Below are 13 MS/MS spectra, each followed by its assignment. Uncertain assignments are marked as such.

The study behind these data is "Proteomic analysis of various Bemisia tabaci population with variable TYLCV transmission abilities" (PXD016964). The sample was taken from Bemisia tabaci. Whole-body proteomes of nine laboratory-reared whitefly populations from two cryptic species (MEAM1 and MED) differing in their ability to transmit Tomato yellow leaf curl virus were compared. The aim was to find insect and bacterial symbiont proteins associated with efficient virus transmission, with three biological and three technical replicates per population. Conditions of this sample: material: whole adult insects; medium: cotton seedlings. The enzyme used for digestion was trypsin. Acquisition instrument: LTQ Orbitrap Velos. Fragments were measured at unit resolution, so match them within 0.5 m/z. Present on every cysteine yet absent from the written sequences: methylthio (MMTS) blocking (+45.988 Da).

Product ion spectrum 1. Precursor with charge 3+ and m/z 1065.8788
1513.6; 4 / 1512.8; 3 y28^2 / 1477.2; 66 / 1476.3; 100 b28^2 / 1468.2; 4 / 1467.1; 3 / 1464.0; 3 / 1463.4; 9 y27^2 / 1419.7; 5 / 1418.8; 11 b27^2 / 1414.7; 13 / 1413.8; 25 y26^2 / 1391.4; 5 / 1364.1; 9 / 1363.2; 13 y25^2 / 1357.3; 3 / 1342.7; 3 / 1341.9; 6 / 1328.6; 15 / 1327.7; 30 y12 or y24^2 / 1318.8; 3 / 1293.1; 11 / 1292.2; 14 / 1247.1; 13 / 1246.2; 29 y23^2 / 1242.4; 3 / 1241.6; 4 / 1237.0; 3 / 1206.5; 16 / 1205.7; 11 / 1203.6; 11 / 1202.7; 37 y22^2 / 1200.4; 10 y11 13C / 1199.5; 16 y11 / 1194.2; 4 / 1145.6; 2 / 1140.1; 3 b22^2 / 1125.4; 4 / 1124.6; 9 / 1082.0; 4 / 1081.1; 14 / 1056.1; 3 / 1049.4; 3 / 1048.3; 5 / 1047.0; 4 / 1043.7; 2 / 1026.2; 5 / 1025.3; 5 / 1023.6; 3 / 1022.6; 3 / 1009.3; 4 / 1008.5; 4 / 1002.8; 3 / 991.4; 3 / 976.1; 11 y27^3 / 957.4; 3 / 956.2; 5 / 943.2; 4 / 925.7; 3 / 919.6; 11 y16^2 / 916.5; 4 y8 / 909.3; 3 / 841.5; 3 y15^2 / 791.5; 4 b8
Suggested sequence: GIVVTAYSPLGSPDRPWAKPGEPTIMDDPK selected as M+1 (high, 99%)
Mods: none; Chemical formula: C144H224N36O44S; Protein's organism: Bemisia tabaci; Measured neutral mass: 3194.615 Da (M+1 peak)

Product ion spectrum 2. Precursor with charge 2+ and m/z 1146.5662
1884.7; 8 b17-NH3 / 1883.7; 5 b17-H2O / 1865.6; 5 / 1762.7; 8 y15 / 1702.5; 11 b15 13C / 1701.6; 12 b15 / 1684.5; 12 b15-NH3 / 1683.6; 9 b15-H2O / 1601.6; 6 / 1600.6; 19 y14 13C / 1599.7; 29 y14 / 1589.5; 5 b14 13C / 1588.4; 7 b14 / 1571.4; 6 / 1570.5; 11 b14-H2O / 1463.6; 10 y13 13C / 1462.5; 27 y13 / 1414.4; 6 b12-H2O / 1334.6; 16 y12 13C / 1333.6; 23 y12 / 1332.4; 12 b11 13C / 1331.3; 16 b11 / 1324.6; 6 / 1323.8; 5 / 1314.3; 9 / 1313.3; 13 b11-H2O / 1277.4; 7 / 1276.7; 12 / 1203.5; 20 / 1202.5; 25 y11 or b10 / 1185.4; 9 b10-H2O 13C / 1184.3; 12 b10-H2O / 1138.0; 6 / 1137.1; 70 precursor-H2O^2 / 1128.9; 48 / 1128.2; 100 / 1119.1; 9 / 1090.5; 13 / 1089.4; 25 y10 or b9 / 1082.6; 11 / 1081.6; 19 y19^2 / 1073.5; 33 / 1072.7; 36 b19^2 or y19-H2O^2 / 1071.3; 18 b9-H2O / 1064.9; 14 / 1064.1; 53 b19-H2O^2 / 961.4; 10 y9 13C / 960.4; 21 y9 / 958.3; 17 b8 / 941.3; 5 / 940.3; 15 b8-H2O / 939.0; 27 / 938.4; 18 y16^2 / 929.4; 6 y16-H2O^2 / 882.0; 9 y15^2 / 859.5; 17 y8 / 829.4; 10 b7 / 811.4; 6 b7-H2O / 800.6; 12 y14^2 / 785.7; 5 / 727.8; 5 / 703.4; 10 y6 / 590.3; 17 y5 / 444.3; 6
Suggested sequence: EGNDLYHEMIETGVISLKDK selected as M+1 (high, 98%)
Mods: none; Chemical formula: C99H159N25O35S; Protein's organism: Bemisia tabaci; Measured neutral mass: 2291.118 Da (M+1 peak)

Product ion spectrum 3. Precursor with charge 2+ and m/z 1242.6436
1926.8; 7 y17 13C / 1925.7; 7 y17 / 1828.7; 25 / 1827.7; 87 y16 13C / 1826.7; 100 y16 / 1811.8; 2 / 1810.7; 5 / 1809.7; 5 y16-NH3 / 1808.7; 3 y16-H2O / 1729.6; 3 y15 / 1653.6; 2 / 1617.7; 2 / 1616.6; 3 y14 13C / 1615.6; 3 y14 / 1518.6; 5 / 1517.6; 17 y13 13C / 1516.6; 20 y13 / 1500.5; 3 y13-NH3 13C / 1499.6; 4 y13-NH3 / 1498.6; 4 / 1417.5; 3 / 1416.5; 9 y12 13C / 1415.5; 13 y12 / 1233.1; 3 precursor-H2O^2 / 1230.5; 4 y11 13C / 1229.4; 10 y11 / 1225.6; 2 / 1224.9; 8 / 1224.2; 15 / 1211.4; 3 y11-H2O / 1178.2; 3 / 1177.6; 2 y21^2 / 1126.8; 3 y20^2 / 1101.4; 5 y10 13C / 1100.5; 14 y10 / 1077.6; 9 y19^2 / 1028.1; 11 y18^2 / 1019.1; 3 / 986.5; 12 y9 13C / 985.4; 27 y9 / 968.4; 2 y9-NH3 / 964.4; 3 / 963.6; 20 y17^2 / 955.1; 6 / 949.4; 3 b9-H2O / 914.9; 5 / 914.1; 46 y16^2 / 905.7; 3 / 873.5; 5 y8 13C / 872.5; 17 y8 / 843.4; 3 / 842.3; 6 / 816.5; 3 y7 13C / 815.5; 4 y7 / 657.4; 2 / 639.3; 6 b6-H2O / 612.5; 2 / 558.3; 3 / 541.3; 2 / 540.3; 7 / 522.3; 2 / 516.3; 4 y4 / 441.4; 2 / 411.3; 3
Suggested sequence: ETVVEVPNVTWEDIGGLENVKR selected as M+1 (high, 99%)
Mods: none; Chemical formula: C109H175N29O37; Measured neutral mass: 2483.273 Da (M+1 peak)

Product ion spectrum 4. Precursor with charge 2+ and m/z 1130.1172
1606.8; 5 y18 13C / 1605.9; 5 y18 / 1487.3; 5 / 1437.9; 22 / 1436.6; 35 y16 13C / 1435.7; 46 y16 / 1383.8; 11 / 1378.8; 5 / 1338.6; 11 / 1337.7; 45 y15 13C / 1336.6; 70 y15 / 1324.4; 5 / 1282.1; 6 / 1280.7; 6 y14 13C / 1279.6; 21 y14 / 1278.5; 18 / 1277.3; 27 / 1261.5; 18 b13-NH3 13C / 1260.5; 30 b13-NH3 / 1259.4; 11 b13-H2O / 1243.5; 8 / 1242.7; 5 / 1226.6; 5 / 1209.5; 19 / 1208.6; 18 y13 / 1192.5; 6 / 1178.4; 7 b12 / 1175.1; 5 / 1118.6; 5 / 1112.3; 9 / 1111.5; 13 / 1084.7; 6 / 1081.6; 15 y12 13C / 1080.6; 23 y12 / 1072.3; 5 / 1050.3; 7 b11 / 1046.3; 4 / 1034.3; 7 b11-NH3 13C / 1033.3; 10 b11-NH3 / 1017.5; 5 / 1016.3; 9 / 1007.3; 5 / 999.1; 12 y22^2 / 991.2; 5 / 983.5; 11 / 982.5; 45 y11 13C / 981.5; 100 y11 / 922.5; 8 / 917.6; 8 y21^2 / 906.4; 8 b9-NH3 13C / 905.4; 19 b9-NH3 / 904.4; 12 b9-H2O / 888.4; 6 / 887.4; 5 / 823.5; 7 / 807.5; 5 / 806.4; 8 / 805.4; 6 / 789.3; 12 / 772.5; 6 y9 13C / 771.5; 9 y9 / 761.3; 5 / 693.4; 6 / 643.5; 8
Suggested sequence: NFYGGNGIVGAQVPLGAGIALAAK selected as M+1 (high, 99%)
Mods: none; Chemical formula: C103H164N28O29; Protein's organism: Bemisia tabaci; Measured neutral mass: 2258.220 Da (M+1 peak)

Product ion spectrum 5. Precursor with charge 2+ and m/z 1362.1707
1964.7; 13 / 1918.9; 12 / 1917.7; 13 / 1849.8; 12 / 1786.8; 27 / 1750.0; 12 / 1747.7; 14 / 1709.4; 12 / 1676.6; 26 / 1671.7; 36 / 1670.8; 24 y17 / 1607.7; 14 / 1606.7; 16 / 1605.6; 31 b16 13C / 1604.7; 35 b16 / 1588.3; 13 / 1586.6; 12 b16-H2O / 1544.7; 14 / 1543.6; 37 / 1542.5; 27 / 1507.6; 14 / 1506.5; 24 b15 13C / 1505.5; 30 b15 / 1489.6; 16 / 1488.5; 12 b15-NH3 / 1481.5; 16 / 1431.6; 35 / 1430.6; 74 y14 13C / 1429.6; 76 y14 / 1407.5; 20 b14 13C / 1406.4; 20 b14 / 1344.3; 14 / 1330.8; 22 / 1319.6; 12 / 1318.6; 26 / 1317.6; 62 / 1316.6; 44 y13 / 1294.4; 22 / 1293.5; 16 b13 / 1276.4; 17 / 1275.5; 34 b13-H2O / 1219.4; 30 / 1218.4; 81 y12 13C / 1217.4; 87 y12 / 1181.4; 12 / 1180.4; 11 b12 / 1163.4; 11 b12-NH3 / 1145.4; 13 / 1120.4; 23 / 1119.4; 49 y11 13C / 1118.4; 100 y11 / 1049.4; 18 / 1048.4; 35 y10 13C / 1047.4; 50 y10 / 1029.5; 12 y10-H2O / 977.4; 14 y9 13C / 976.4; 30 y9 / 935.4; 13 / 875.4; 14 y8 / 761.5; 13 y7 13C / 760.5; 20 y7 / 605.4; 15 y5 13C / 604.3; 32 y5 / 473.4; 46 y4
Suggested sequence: NMITGASMMDGAILVVAATDGVMPQTK selected as M+1 (low, 45%) or N(deam)MITGASMMDGAILVVAATDGVMPQTK (low, 45%)
Protein's organism: Bemisia tabaci; Measured neutral mass: 2722.327 Da (M+1 peak)

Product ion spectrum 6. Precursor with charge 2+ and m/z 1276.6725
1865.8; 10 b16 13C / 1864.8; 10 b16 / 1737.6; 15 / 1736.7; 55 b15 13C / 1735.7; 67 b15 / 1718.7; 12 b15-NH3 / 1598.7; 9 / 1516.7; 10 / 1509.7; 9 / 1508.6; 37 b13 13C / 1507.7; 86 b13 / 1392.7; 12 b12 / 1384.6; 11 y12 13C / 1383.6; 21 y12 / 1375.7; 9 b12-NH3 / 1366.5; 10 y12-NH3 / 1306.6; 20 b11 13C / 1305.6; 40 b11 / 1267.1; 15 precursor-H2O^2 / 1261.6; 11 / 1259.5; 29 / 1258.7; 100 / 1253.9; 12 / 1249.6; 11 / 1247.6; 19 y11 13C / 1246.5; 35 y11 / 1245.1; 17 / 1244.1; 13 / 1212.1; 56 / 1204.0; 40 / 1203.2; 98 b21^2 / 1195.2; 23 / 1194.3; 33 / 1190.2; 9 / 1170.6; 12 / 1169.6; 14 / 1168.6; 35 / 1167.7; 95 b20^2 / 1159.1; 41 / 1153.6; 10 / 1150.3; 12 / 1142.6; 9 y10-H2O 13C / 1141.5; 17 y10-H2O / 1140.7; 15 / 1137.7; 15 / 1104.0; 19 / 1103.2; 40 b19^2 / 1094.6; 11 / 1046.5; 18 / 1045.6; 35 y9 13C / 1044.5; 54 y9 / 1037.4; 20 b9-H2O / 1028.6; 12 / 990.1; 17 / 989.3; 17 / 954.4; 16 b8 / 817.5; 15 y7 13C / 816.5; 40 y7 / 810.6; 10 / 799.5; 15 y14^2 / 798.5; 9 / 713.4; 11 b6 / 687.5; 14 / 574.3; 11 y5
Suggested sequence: RKLEGELQTLHSDLDELLNEAK selected as M+1 (high, 99%)
Mods: none; Chemical formula: C109H183N31O39; Protein's organism: Bemisia tabaci; Measured neutral mass: 2551.330 Da (M+1 peak)

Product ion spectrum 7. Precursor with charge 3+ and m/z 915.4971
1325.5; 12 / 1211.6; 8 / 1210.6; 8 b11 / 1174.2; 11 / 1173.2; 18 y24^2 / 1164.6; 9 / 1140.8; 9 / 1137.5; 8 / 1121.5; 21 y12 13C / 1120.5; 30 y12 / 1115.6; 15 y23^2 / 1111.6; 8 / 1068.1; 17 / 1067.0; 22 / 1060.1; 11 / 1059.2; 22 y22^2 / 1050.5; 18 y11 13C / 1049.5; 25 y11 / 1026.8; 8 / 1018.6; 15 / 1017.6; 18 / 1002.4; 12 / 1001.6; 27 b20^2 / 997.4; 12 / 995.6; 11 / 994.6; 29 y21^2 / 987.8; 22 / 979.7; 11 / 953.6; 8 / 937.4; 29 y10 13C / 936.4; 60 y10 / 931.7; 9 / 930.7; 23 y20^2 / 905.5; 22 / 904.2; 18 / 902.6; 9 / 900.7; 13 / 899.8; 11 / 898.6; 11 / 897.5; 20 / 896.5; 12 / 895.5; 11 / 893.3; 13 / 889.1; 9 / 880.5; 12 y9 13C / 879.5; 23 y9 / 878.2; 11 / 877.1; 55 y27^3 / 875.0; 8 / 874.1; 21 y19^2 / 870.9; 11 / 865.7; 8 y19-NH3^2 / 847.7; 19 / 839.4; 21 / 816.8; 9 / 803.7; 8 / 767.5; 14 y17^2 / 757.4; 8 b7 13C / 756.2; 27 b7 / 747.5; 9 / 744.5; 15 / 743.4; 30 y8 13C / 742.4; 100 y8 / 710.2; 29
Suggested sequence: DLGLDLEKLNVN(deam)GGAIALGHPLAASGAR selected as M+1 (fairly high, 90%)
Mods: deamidation on N12; Chemical formula: C119H199N35O39; Protein's organism: Bemisia tabaci; Measured neutral mass: 2743.469 Da (M+1 peak)

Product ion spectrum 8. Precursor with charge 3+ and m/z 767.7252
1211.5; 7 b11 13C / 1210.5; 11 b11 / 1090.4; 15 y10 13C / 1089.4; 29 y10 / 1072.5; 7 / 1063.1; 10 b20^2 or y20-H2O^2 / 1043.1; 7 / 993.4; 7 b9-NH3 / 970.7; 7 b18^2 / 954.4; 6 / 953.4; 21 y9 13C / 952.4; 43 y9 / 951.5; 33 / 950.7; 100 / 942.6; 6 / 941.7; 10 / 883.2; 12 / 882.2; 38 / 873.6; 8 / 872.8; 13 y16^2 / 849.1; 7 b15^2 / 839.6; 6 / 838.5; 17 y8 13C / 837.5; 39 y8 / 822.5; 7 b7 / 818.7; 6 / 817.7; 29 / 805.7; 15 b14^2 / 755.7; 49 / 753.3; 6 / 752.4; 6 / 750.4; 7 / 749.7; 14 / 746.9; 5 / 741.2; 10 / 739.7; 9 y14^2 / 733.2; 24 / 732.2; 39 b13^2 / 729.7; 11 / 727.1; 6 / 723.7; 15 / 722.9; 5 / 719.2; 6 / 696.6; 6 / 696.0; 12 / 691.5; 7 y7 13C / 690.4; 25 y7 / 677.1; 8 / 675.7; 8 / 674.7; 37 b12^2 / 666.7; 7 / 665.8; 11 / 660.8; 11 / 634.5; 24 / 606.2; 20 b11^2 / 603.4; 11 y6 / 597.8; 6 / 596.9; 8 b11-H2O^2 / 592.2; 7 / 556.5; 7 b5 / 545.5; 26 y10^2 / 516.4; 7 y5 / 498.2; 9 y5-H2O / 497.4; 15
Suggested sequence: RLTGKHETSSIHDFSSGVANR selected as M+2 (high, 99%)
Mods: none; Chemical formula: C96H155N33O33; Protein's organism: Bemisia tabaci; Measured neutral mass: 2300.154 Da (M+2 peak)

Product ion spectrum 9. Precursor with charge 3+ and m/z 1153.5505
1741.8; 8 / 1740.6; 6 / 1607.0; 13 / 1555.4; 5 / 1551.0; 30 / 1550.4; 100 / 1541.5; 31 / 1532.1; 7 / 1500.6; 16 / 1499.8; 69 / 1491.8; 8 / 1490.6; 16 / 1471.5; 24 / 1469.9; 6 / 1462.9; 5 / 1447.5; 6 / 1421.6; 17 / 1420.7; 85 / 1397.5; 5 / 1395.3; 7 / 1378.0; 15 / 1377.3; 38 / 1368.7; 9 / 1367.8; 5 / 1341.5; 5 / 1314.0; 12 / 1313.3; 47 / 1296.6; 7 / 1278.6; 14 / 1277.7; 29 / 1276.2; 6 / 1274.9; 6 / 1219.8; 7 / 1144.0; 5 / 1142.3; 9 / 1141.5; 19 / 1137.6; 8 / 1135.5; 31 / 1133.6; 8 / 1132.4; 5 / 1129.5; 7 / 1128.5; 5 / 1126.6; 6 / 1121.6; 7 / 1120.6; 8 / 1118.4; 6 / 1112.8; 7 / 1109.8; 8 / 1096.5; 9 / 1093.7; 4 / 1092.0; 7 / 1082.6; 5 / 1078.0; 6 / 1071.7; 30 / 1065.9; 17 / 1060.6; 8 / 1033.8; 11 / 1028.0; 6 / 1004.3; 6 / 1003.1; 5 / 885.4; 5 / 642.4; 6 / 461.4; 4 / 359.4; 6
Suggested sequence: no reliable match
Measured neutral mass: 3457.630 Da

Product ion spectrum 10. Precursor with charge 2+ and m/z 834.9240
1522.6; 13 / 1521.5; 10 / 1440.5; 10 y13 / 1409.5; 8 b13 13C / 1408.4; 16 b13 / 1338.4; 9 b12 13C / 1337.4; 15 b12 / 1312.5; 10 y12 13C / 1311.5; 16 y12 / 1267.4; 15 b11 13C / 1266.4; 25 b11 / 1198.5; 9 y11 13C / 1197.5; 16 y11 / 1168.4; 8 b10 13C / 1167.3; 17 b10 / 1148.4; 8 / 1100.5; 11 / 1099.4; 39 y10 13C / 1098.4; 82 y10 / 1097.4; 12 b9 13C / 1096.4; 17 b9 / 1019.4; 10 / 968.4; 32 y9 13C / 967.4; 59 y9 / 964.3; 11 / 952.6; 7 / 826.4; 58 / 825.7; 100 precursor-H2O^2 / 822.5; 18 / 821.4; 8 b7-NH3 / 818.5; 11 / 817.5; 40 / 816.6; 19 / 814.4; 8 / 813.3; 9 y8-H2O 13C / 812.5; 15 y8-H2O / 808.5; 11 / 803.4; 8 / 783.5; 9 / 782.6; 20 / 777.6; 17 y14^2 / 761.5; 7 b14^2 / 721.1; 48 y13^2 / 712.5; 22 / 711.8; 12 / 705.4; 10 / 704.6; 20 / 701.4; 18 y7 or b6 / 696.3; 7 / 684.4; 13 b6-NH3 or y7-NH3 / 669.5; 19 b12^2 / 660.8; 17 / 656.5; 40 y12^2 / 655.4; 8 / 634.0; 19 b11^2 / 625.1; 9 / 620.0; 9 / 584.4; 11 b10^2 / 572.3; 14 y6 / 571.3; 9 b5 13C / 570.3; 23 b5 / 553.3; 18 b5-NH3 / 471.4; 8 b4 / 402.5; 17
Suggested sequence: NLENVMHEEAVAALK selected as M+1 (fairly high, 95%)
Mods: none; Chemical formula: C71H118N20O24S; Protein's organism: Bemisia tabaci; Measured neutral mass: 1667.833 Da (M+1 peak)

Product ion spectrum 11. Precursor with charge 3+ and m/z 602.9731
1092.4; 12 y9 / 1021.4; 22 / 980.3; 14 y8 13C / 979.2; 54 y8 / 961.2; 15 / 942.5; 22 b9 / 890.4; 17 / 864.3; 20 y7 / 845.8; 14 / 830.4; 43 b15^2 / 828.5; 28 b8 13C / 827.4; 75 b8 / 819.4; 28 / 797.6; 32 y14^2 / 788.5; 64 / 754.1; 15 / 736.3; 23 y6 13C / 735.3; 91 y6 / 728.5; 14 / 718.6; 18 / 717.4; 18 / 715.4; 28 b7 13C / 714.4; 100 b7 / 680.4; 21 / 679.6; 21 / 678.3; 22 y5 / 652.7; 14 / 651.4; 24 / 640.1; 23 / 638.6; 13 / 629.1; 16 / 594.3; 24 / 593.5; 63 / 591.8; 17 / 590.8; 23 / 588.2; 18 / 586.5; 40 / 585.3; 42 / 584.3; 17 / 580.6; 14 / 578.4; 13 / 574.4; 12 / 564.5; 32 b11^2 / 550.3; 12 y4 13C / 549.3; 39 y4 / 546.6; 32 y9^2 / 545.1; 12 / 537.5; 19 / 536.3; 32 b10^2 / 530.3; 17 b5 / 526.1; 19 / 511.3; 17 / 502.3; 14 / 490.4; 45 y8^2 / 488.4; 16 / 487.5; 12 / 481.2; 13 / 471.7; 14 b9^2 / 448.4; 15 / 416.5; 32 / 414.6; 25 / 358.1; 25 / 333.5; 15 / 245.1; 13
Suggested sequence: VLGIM(ox)ALIDEGETDWK selected as M+1 (high, 99%)
Mods: oxidation on M5; Chemical formula: C80H128N18O27S; Protein's organism: Bemisia tabaci; Measured neutral mass: 1805.897 Da (M+1 peak)

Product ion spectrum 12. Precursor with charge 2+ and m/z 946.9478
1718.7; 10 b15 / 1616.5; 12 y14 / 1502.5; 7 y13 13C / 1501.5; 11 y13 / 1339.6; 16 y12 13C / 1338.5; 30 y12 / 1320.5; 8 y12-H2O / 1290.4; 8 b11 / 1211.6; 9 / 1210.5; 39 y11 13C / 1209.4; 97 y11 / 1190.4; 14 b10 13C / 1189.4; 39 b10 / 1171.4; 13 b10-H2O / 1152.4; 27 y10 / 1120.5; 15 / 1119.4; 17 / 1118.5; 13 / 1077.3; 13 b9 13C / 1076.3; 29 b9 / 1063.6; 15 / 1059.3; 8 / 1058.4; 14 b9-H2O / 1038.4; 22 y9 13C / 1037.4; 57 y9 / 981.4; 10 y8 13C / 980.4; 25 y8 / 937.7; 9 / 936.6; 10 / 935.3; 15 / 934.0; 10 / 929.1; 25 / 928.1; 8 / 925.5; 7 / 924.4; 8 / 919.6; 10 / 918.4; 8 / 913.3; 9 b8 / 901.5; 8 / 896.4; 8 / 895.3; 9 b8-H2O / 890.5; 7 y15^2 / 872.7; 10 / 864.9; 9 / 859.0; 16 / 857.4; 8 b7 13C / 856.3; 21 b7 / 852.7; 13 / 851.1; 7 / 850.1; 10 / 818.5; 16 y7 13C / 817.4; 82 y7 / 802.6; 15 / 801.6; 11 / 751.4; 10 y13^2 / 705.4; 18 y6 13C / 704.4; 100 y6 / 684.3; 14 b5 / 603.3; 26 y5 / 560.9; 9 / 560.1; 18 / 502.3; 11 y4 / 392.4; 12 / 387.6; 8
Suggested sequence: LYDYEGN(deam)GYITTDVLR (high, 99%)
Mods: deamidation on N7; Chemical formula: C85H125N19O30; Protein's organism: Bemisia tabaci; Measured neutral mass: 1891.881 Da

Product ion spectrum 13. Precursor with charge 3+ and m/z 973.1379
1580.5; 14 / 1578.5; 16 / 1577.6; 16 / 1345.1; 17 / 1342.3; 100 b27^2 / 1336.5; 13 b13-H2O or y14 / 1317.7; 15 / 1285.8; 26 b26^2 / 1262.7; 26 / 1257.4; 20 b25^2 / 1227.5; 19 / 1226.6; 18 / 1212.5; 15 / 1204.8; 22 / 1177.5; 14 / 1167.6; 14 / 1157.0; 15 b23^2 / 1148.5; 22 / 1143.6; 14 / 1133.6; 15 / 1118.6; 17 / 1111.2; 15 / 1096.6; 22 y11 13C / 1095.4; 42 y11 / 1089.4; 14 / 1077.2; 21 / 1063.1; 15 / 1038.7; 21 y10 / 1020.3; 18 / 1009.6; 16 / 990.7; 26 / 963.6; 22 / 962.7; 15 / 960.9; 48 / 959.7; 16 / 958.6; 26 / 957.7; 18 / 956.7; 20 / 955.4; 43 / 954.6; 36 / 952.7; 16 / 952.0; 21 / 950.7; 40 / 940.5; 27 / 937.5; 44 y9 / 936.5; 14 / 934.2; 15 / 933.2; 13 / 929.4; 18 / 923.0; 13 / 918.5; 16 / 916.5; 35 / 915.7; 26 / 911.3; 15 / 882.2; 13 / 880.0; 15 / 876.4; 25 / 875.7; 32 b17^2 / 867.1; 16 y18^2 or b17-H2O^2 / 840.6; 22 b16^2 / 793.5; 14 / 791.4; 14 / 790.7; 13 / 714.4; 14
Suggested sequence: NM(ox)ITGTSQADCAVLIVAAGTGEFEAGISK selected as M+1 (low, 60%)
Measured neutral mass: 2916.392 Da (M+1 peak)